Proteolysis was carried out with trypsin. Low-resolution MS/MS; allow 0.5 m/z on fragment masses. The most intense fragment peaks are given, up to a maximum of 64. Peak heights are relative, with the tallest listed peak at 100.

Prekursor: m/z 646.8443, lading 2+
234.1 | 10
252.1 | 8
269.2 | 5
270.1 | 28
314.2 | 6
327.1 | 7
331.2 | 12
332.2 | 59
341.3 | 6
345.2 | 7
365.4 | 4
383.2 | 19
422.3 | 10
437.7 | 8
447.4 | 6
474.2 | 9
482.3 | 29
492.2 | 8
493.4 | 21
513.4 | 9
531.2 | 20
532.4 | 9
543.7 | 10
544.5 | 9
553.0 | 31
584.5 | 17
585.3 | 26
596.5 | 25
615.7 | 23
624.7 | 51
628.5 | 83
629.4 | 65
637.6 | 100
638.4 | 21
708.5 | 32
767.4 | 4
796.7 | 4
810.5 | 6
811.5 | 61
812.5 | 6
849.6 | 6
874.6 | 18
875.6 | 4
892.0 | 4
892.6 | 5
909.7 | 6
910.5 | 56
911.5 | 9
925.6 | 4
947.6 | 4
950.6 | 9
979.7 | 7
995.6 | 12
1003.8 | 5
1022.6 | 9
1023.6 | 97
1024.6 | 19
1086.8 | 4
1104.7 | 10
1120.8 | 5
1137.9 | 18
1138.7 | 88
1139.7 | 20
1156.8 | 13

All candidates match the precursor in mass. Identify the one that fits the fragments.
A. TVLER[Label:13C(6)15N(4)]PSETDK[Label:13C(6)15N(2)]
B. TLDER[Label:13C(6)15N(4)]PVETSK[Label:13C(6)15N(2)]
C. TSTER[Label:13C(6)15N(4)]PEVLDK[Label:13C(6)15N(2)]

Option C.

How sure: 99%
Assigned peaks: 270.1 (y2), 365.4 (y3-H2O), 383.2 (y3), 482.3 (y4), 493.4 (y8-H2O²⁺), 553.0 (y9²⁺), 585.3 (b5), 596.5 (y10²⁺), 637.6 (precursor-H2O²⁺), 708.5 (y6), 811.5 (b7), 812.5 (b7+i), 874.6 (y7), 875.6 (y7+i), 892.6 (b8-H2O), 910.5 (b8), 911.5 (b8+i), 995.6 (a9), 1023.6 (b9), 1024.6 (b9+i), 1086.8 (y9-H2O), 1104.7 (y9), 1120.8 (b10-H2O), 1138.7 (b10), 1139.7 (b10+i)